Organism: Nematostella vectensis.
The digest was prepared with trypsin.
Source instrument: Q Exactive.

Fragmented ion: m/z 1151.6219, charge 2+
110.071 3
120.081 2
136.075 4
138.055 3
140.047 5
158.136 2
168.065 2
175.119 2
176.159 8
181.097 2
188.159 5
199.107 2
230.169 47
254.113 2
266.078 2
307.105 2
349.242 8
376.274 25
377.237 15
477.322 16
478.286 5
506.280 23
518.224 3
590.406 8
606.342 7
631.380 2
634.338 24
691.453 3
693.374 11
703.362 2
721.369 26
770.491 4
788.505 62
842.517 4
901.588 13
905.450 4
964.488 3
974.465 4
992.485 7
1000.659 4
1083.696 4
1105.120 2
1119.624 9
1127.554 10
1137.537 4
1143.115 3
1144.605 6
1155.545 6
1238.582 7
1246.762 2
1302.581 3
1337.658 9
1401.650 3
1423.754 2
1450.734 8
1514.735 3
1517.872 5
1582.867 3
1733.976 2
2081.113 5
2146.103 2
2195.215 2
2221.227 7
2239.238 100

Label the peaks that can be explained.
| m/z | ion |
|---|---|
| 376.274 | y1 +K(tmt) |
| 477.322 | y2 +T |
| 590.406 | y3 +L |
| 691.453 | y4 +T |
| 788.505 | y5 +P |
| 901.588 | y6 +L |
| 1000.659 | y7 +V |
| 377.237 | b1 +(tmt)-F |
| 506.280 | b2 +E |
| 634.338 | b3 +Q |
| 721.369 | b4 +S |
| 905.450 | b6 +PS |
| 992.485 | b7 +S |
| 1155.545 | b8 +Y |
| 1302.581 | b9 +M(ox) |
| 1401.650 | b10 +V |
| 1514.735 | b11 +L |
| 770.491 | y5-H2O |
| 1083.696 | y8-CH4SO |
| 1246.762 | y9-CH4SO |
| 1517.872 | y12-CH4SO |
| 703.362 | b4-H2O |
| 974.465 | b7-H2O |
| 1137.537 | b8-H2O |
| 1238.582 | b9-CH4SO |
| 1337.658 | b10-CH4SO |
| 1450.734 | b11-CH4SO |
| 349.242 | a1 |
| 478.286 | a2 |
| 606.342 | a3 |
| 693.374 | a4 |
| 964.488 | a7 |
| 1127.554 | a8 |
| 1119.624 | parent-CH4SO^2+ |
| 1143.115 | parent-NH3^2+ |
| 181.097 | int(PT-H2O) |
| 199.107 | int(PT) |
| 120.081 | imm(F) |
| 136.075 | imm(Y) |
| 230.169 | cleaved tag |

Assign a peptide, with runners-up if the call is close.
(tmt)-FEQSPSSYM(ox)VLPTLTK(tmt)
Certainty: near certain
Lower-ranked matches: none

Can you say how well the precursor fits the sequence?
With a calculated m/z of 1151.6239, the error comes to -1.7 ppm.

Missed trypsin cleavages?
No.